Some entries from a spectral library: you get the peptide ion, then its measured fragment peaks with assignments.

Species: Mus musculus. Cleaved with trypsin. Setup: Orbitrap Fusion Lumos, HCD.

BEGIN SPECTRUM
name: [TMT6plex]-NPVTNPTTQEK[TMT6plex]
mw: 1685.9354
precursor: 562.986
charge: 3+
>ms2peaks
153.102 (3)
169.133 (3)
171.113 (13) <internal-PT-CO>
178.201 (5)
181.097 (8) <internal-PT-H2O>
185.092 (4)
195.076 (4)
199.108 (6) <internal-PT>
212.103 (4) <internal-NP>
216.098 (3) <internal-TN>
230.113 (5) <internal-TQ>
230.170 (27) <whole tag>
248.160 (2)
251.103 (2)
256.673 (27)
264.134 (3)
270.671 (3)
282.145 (5)
295.140 (3)
308.187 (9) <y_3-H2O^2>
312.189 (7)
316.218 (6) <a_1>
321.194 (5)
328.676 (6)
343.210 (3)
344.213 (82) <b_1>
376.276 (47) <y_1>
400.229 (3)
412.219 (3) <internal-PVTN>
441.266 (16) <b_2>
445.751 (4)
448.756 (3)
454.756 (3)
459.748 (2)
466.766 (4) <y_6^2>
487.308 (10) <y_2-H2O>
505.318 (61) <y_2>
512.339 (16) <a_3>
540.334 (49) <b_3>
545.303 (3)
597.356 (10)
613.387 (5) <a_4>
615.366 (7) <y_3-H2O>
616.350 (22) <y_3-NH3>
623.371 (27) <b_4-H2O>
633.377 (47) <y_3>
641.382 (47) <b_4>
658.409 (8)
673.372 (3)
692.392 (3)
710.404 (8)
716.414 (6) <y_4-H2O>
727.430 (15) <a_5>
734.424 (69) <y_4>
737.414 (18) <b_5-H2O>
738.400 (7) <b_5-NH3>
755.424 (100) <b_5>
799.451 (9)
817.461 (3) <y_5-H2O>
835.472 (15) <y_5>
845.456 (11)
914.513 (3) <y_6-H2O>
932.524 (8) <y_6>
953.525 (3) <b_7>
END SPECTRUM
Probability correct: 0.99

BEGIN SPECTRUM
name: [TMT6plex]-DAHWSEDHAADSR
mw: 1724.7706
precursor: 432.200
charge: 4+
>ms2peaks
132.081 (6)
136.076 (4)
158.092 (8) <y_1-NH3>
159.092 (64) <imm. W>
170.060 (5)
175.119 (9) <y_1>
178.204 (6)
181.108 (4) <internal-AH-CO>
189.087 (3) <internal-SE-CO>
209.103 (6) <internal-AH>
217.082 (3) <internal-SE>
225.098 (6) <internal-DH-CO>
227.114 (2)
230.170 (4) <whole tag>
236.066 (3)
244.140 (3) <y_2-H2O>
245.124 (10) <y_2-NH3>
253.093 (5) <internal-DH>
257.092 (2)
262.151 (100) <y_2>
273.213 (8)
274.119 (2) <internal-WS>
277.150 (8) <b_3^2>
324.130 (3) <internal-DHA>
328.659 (4) <y_6^2>
345.197 (49) <b_1>
349.177 (2)
356.193 (3)
360.151 (4) <y_3-NH3>
364.125 (2)
370.190 (9) <b_4^2>
377.178 (8) <y_3>
388.239 (30) <a_2>
393.851 (5)
395.167 (4) <internal-DHAA>
404.700 (2) <b_5-H2O^2>
413.706 (7) <b_5^2>
416.234 (60) <b_2>
441.173 (5)
448.215 (21) <y_4>
469.168 (5) <internal-SEDH>
469.222 (4) <b_6-H2O^2>
478.227 (3) <b_6^2>
494.209 (3) <y_9^2>
501.162 (3)
509.303 (2)
518.188 (3) <internal-WSED>
519.252 (34) <y_5>
525.298 (24) <a_3>
526.735 (2) <b_7-H2O^2>
535.740 (18) <b_7^2>
540.205 (3)
553.293 (58) <b_3>
610.225 (4)
655.246 (4)
656.310 (11) <y_6>
679.335 (3)
697.346 (2)
726.273 (4)
771.337 (5) <y_7>
895.320 (2)
900.379 (2) <y_8>
987.411 (5) <y_9>
1070.472 (5) <b_7>
END SPECTRUM
Probability correct: 0.99

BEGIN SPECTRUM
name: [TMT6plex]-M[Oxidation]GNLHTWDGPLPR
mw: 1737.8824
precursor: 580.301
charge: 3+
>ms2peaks
120.081 (4)
136.076 (14)
159.092 (7) <imm. W>
175.119 (6) <y_1>
178.200 (8)
188.070 (16)
205.097 (11)
212.629 (3)
221.142 (5)
230.170 (10) <whole tag>
239.114 (4)
240.098 (3)
249.160 (3)
255.145 (16) <y_2-NH3>
262.661 (5)
272.172 (7) <y_2>
276.658 (27)
285.172 (27)
287.192 (4)
318.177 (5)
326.690 (28)
331.682 (4)
332.174 (11)
340.688 (100)
353.714 (5)
367.711 (3)
368.161 (9)
374.719 (12)
376.276 (9)
383.232 (7)
385.713 (6)
396.256 (7)
397.230 (12)
418.736 (3)
424.251 (28)
441.277 (4)
456.277 (5)
482.309 (4) <y_4>
484.272 (21) <b_3-CH4SO>
488.774 (3)
524.314 (5)
531.272 (4)
539.330 (55) <y_5>
548.271 (13) <b_3>
552.309 (42)
553.300 (13)
559.303 (3)
560.284 (4)
569.361 (15)
597.356 (23) <b_4-CH4SO>
633.359 (9) <a_4>
652.373 (8)
654.357 (12) <y_6>
661.354 (15) <b_4>
680.368 (31)
713.414 (3)
765.457 (9)
793.452 (12)
840.436 (12) <y_7>
841.439 (12) <y_7 M+1>
924.474 (3)
941.483 (15) <y_8>
942.486 (21)
1061.532 (3)
END SPECTRUM
Probability correct: 0.99